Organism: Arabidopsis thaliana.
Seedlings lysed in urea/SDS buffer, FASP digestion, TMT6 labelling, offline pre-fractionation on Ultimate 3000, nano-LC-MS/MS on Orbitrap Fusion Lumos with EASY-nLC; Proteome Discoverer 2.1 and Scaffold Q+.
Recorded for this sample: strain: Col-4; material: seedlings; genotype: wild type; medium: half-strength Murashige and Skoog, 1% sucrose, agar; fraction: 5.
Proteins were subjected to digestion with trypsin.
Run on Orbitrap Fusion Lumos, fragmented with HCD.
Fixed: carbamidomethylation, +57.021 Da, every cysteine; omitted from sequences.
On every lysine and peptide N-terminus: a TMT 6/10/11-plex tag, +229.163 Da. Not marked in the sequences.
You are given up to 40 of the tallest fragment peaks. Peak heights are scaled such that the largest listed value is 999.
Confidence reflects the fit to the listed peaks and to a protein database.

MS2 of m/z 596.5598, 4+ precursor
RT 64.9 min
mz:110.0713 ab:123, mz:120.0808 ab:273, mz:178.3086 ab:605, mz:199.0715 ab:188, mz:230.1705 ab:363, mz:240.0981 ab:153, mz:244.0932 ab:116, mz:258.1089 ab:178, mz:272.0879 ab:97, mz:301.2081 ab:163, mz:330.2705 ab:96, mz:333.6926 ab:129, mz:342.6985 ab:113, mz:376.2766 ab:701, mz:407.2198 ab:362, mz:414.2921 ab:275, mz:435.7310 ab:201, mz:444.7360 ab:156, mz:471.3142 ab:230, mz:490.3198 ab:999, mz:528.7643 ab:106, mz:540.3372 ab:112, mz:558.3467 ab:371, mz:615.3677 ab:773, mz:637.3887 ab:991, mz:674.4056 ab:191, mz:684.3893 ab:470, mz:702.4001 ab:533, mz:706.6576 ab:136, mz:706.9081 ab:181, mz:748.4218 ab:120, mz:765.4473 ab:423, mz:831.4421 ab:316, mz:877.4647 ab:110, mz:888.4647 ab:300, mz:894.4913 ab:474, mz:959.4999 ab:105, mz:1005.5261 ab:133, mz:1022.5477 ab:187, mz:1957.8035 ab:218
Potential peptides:
- AIGSGSEGADSSLQEQFNK - 99%
Mods: only the fixed ones; Calculated monoisotopic mass: 2382.2069 Da; Precursor error: +1.3 ppm; Backbone bonds with an ion: 15 of 18; Neutral mass: 2382.210 Da
What each peak is: 120.0808 (imm F) | 230.1705 (intact tag) | 240.0981 (internal QE-18) | 244.0932 (internal GAD) | 258.1089 (internal QE) | 301.2081 (b1) | 376.2766 (y1) | 414.2921 (b2) | 471.3142 (b3) | 490.3198 (y2) | 540.3372 (b4-18) | 558.3467 (b4) | 615.3677 (b5) | 637.3887 (y3) | 674.4056 (a6) | 684.3893 (b6-18) | 702.4001 (b6) | 748.4218 (y4-17) | 765.4473 (y4) | 831.4421 (b7) | 877.4647 (y5-17) | 888.4647 (b8) | 894.4913 (y5) | 959.4999 (b9) | 1005.5261 (y6-17) | 1022.5477 (y6)